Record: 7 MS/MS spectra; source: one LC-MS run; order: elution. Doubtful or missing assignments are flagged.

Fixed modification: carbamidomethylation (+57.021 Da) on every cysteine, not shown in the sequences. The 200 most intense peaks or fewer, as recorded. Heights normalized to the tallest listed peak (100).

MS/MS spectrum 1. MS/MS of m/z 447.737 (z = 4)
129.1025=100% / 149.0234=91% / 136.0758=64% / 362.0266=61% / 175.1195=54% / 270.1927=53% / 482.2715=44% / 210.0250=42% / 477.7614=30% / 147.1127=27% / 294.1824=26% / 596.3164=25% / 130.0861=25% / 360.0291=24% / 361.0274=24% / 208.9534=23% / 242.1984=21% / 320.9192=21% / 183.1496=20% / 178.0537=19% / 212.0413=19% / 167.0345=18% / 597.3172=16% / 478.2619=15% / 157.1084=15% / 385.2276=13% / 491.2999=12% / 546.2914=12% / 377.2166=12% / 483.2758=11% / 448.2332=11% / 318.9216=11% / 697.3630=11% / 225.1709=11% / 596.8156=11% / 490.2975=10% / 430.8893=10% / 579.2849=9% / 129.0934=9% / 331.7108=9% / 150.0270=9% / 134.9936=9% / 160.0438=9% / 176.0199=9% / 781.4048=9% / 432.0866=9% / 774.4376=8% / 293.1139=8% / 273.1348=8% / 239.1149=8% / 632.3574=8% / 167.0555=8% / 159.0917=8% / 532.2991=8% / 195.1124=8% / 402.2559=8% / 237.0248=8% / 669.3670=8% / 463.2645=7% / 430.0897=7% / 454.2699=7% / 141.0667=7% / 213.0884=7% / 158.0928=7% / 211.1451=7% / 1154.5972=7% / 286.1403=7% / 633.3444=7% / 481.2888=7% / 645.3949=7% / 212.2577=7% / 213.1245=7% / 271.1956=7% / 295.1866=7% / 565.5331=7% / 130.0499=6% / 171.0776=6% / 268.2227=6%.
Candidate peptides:
* RLPN[Deamidated]NTHYELFARR | 55%
* RLPNN[Deamidated]THYELFARR | 40%
Peak assignments for the first candidate: 136.0758 [imm(Y)], 157.1084 [y1-H2O], 158.0928 [y1-NH3], 175.1195 [y1], 242.1984 [a2], 270.1927 [b2], 271.1956 [b2 iso1], 331.7108 [y5^2], 385.2276 [y3-NH3], 402.2559 [y3], 477.7614 [y7^2], 478.2619 [y7^2 iso1], 482.2715 [b4], 483.2758 [b4 iso1], 532.2991 [y4-NH3], 546.2914 [y8^2], 579.2849 [b5-NH3], 596.3164 [b5], 597.3172 [b5 iso1], 669.3670 [a6], 697.3630 [b6]

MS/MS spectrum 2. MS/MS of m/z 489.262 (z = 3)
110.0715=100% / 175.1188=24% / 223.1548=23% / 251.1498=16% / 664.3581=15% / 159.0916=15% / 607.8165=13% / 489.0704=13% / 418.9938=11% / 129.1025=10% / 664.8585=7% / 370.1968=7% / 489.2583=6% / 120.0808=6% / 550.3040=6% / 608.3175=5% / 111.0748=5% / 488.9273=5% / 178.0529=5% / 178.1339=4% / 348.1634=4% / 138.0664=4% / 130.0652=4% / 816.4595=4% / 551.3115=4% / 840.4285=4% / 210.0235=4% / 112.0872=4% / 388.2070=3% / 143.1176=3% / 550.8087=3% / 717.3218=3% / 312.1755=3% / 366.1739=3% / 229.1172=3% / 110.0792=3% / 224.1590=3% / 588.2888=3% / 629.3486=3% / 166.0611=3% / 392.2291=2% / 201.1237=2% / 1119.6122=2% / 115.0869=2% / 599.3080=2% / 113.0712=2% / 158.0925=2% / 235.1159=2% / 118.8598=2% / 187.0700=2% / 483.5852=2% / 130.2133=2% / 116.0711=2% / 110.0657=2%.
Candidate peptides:
* HLDLLREFHER selected as M+1 | 99%
Residues whose order the peaks leave open: L4-E7, F8-E10
Peak assignments: 110.0715 [imm(H)], 111.0748 [imm(H) iso1], 112.0872 [imm(R-NH3)], 120.0808 [imm(F)], 158.0925 [y1-NH3], 175.1188 [y1], 201.1237 [internal LD-CO], 223.1548 [a2], 224.1590 [a2 iso1], 229.1172 [internal LD], 251.1498 [b2], 348.1634 [b3-H2O], 366.1739 [b3], 488.9273 [prec^3], 489.2583 [prec^3 iso1], 550.3040 [y8^2], 550.8087 [y8^2 iso1], 551.3115 [y8^2 iso2], 588.2888 [y4], 599.3080 [y9-NH3^2], 607.8165 [y9^2], 608.3175 [y9^2 iso1], 664.3581 [y10^2], 664.8585 [y10^2 iso1]

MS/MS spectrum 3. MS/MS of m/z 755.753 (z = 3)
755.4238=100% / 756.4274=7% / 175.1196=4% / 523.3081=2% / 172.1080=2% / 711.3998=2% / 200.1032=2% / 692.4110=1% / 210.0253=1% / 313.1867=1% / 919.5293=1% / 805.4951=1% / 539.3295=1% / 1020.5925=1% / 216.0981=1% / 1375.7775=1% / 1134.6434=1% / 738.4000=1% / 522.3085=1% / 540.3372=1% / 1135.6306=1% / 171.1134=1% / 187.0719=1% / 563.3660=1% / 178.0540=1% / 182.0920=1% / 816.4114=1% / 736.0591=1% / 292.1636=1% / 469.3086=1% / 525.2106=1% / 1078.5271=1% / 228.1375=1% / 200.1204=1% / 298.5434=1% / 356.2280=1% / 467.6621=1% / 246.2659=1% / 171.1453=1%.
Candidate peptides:
* QALGEYKVAGINTNIEFLKR selected as M+1 | 99%
Residues whose order the peaks leave open: Q1-A2, G4-V8, A9-I11, F17-K19
Peak assignments: 171.1134 [internal LG], 172.1080 [a2], 175.1196 [y1], 182.0920 [b2-H2O], 187.0719 [internal GE], 200.1032 [b2], 216.0981 [internal NT], 313.1867 [b3], 356.2280 [internal KVAG], 563.3660 [y4], 692.4110 [y5], 755.4238 [prec^3], 805.4951 [y6], 919.5293 [y7], 1020.5925 [y8], 1134.6434 [y9], 1375.7775 [y12]

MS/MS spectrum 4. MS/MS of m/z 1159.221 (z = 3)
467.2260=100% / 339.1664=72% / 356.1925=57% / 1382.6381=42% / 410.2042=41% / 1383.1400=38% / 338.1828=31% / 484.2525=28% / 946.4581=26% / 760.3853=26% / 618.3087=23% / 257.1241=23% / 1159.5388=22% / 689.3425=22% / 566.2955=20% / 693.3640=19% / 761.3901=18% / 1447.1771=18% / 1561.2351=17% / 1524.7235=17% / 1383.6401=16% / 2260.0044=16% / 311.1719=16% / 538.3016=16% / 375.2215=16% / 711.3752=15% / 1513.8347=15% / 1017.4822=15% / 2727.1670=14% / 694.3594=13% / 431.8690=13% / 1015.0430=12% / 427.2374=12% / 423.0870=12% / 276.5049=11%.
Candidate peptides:
* QVQAGVQPETWTSGDRVATSTEEAWAANEVEK selected as M+1 | 90%
Residues whose order the peaks leave open: Q1-Q3, V6-Q7, P8-E23, N28-E29, V30-K32
Peak assignments: 257.1241 [internal QAG], 338.1828 [b3-H2O], 339.1664 [b3-NH3], 356.1925 [b3], 375.2215 [y3], 410.2042 [b4-NH3], 427.2374 [b4], 467.2260 [b5-NH3], 484.2525 [b5], 566.2955 [b6-NH3], 618.3087 [y5], 689.3425 [y6], 693.3640 [b7-H2O], 711.3752 [b7], 760.3853 [y7], 761.3901 [y7 iso1], 946.4581 [y8], 1017.4822 [y9], 1382.6381 [y25^2], 1383.1400 [y25^2 iso1], 1383.6401 [y25^2 iso2], 1524.7235 [y28^2]

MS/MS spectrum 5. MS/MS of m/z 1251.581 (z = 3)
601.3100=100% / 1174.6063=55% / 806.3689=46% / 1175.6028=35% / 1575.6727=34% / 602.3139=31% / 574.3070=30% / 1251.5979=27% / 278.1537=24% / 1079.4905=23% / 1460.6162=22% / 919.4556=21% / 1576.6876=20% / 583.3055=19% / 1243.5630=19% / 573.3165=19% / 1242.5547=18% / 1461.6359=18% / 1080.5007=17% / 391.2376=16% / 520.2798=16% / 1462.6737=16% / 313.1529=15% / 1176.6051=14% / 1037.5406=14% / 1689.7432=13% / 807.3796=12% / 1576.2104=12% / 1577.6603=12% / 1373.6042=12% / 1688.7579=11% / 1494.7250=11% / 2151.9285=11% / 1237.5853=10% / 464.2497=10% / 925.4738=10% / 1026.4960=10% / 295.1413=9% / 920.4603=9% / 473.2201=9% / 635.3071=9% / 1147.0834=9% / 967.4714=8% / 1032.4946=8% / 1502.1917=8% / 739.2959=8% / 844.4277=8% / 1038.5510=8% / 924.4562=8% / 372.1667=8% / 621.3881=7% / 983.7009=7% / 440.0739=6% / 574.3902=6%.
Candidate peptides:
* KTYAHPPEIHPTN[Deamidated]LSFNDIDSMYCIGNDELMK selected as M+1 | 80%
* KTYAHPPEIHPTNLSFN[Deamidated]DIDSMYCIGNDELMK selected as M+1 | 5%
Peak assignments for the first candidate: 278.1537 [y2], 372.1667 [internal YAH], 391.2376 [y3], 464.2497 [b4], 520.2798 [y4], 573.3165 [a5], 583.3055 [b5-H2O], 601.3100 [b5], 602.3139 [b5 iso1], 635.3071 [y5], 806.3689 [y7], 807.3796 [y7 iso1], 844.4277 [b15^2], 919.4556 [y8], 920.4603 [y8 iso1], 924.4562 [b8], 1032.4946 [b18^2], 1037.5406 [b9], 1038.5510 [b9 iso1], 1079.4905 [y9], 1080.5007 [y9 iso1], 1174.6063 [b10], 1175.6028 [b10 iso1], 1176.6051 [b10 iso2], 1242.5547 [y10], 1243.5630 [y10 iso1], 1373.6042 [y11], 1460.6162 [y12], 1502.1917 [b26^2], 1575.6727 [y13], 1576.2104 [y27^2], 1576.6876 [y13 iso1], 1688.7579 [y14], 2151.9285 [y18]

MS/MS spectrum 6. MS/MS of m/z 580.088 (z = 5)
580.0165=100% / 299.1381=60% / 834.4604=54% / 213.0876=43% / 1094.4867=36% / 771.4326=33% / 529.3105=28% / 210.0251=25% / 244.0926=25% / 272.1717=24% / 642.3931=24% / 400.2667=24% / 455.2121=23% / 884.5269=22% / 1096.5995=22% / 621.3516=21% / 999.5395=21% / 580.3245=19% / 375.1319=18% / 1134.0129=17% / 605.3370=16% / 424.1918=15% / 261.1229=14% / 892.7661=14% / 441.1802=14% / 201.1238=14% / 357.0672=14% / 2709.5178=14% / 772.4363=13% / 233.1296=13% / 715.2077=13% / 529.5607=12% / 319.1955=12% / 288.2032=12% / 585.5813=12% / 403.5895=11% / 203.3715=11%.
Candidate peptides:
* TGPFDRQYEMQDFALPDLELEKPR selected as M+1 | 90%
Residues whose order the peaks leave open: T1-E9, M10-A14, P23-R24
Peak assignments: 272.1717 [y2], 375.1319 [internal MQD], 400.2667 [y3], 455.2121 [internal PDLE], 529.3105 [y4], 605.3370 [y10^2], 642.3931 [y5], 771.4326 [y6], 772.4363 [y6 iso1], 884.5269 [y7], 999.5395 [y8], 1094.4867 [b9], 1096.5995 [y9]

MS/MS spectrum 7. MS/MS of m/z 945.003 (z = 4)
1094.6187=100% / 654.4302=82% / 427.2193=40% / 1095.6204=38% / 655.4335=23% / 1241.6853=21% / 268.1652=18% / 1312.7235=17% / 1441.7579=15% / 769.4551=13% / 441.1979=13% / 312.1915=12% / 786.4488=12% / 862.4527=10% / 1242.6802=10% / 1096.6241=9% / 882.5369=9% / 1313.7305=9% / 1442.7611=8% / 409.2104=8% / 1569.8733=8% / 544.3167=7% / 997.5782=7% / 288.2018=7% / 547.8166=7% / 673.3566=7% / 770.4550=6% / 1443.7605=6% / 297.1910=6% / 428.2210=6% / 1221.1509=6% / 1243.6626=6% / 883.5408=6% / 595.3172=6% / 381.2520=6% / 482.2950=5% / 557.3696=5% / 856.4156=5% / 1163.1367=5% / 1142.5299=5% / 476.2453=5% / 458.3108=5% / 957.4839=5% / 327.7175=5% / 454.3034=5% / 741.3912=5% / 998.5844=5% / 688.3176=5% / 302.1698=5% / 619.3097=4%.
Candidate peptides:
* GLPLTDPAKTGANTN[Deamidated]GAAAVSWLKEAFPDIDPVAVLR | 75%
* GLPLTDPAKTGAN[Deamidated]TNGAAAVSWLKEAFPDIDPVAVLR | 15%
Peak assignments for the first candidate: 268.1652 [b3], 288.2018 [y2], 297.1910 [internal PAK], 312.1915 [internal PLT], 327.7175 [y6^2], 381.2520 [b4], 427.2193 [internal PLTD], 428.2210 [internal PLTD iso1], 441.1979 [internal PDID], 454.3034 [a5], 458.3108 [y4], 482.2950 [b5], 547.8166 [y10^2], 557.3696 [y5], 654.4302 [y6], 655.4335 [y6 iso1], 769.4551 [y7], 770.4550 [y7 iso1], 882.5369 [y8], 883.5408 [y8 iso1], 997.5782 [y9], 998.5844 [y9 iso1], 1094.6187 [y10], 1095.6204 [y10 iso1], 1096.6241 [y10 iso2], 1163.1367 [y22^2], 1241.6853 [y11], 1242.6802 [y11 iso1], 1312.7235 [y12], 1313.7305 [y12 iso1], 1441.7579 [y13], 1442.7611 [y13 iso1], 1443.7605 [y13 iso2], 1569.8733 [y14]

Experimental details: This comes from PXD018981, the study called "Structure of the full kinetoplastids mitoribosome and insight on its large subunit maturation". The study covers Leishmania tarentolae and Trypanosoma cruzi cruzi. Cryo-EM study of mitoribosomes purified from the kinetoplastid parasites Leishmania tarentolae and Trypanosoma cruzi. Proteomics of the purified mitoribosome samples identifies their protein composition. The two species are analysed separately, without a treatment comparison. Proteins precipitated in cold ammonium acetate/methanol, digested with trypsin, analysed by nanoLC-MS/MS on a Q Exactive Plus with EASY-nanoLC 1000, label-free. Protein digestion was performed with trypsin. Tandem mass spectra were obtained by HCD.